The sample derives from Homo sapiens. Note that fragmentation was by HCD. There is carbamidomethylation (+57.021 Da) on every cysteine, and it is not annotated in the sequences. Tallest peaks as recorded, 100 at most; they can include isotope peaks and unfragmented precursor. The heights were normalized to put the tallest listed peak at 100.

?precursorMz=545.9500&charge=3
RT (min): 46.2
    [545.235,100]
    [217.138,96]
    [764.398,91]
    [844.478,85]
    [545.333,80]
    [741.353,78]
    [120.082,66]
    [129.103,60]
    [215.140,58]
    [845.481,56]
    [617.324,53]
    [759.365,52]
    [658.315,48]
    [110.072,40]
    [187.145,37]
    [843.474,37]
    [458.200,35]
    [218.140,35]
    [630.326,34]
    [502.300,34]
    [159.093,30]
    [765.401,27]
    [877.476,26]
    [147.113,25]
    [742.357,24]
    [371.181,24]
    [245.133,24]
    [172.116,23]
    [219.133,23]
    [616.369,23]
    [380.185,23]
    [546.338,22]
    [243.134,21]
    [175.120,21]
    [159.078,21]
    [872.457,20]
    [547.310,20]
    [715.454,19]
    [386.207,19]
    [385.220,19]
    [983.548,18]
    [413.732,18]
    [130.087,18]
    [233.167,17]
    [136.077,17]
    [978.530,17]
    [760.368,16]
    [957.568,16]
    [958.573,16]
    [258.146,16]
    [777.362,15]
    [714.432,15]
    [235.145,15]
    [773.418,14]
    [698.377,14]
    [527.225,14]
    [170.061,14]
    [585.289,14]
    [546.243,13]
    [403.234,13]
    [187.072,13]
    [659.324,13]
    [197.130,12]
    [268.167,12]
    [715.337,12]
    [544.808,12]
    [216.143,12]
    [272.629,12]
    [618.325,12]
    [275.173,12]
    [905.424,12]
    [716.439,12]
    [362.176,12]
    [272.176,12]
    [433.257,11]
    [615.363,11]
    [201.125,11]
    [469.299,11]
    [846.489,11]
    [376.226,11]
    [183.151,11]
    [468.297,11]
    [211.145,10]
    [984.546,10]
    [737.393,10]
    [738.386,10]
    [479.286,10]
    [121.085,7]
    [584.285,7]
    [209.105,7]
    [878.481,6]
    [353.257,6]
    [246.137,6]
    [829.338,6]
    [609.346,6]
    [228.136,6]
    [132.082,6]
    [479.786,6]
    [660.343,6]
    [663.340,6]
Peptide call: RDADSITLFDVQQK [99%]
Modified residues: none | Formula: C70H114N20O25 | Mass error: +1.1 ppm | Observed mass: 1634.828 Da | Order taken from the database: R1-D4, S5-I6
Annotated peaks:
* 147.113 = y1
* 275.173 = y2
* 403.234 = y3
* 502.300 = y4
* 617.324 = y5
* 764.398 = y6
* 877.476 = y7
* 978.530 = y8
* 458.200 = b4
* 658.315 = b6
* 759.365 = b7
* 380.185 = b7++
* 872.457 = b8
* 129.103 = y1-H2O
* 130.087 = y1-NH3
* 258.146 = y2-NH3
* 385.220 = y3-H2O
* 386.207 = y3-NH3
* 527.225 = b5-H2O
* 741.353 = b7-H2O
* 371.181 = b7-H2O++
* 630.326 = a6
* 120.082 = immonium F
* 121.085 = immonium F 13C
* 618.325 = y5 13C
* 742.357 = b7-H2O 13C
* 760.368 = b7 13C
* 765.401 = y6 13C
* 878.481 = y7 13C